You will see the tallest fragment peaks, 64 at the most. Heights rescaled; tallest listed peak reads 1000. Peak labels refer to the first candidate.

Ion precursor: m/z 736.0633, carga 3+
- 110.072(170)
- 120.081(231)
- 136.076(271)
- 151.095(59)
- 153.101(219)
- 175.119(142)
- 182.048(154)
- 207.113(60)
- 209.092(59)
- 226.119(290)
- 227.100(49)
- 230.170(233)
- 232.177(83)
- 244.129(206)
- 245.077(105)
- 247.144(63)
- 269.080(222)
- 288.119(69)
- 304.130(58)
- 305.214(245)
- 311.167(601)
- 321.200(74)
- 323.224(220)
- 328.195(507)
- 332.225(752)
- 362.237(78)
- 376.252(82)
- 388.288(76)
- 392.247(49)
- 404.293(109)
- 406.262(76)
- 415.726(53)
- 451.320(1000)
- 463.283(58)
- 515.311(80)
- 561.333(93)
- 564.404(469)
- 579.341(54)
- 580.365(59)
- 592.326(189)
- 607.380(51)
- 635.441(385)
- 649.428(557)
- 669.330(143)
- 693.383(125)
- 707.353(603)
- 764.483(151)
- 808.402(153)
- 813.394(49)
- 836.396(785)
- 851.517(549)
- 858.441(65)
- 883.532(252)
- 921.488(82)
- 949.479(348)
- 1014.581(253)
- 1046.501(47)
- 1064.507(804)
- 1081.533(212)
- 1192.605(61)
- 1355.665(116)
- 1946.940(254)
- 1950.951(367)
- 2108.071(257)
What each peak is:
| m/z | ion |
|---|---|
| 136.08 | imm. Y |
| 288.12 | b3+ |
| 305.21 | tag ion |
| 451.32 | y1+ |
| 564.40 | y2+ |
| 635.44 | y3+ |
| 669.33 | b9-H2O++ |
| 764.48 | y4+ |
| 851.52 | y5+ |
| 1014.58 | y6+ |
| 1192.61 | b8+ |
| 1355.67 | b9+ |
Peptide call: GTEDELDK(+304.21)YSEALK(+304.21) (prob. 99%)
Mods: a TMTpro tag on K8 and a TMTpro tag on K14 | Molecular formula: C84[13C]14H158N18[15N]4O34 | Precursor error: +0.9 ppm | Backbone bonds with an ion: 7 of 13 | Neutral mass: 2205.168 Da | Order not shown by the fragments: G1-E3, D4-K8

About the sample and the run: The biological material was derived from Homo sapiens. Sample details: material: left ventricular myocardium. The digest was prepared with trypsin. Data acquired on Q Exactive HF-X. Multiply charged fragments may be listed at their singly charged m/z, since the data were charge-deconvoluted.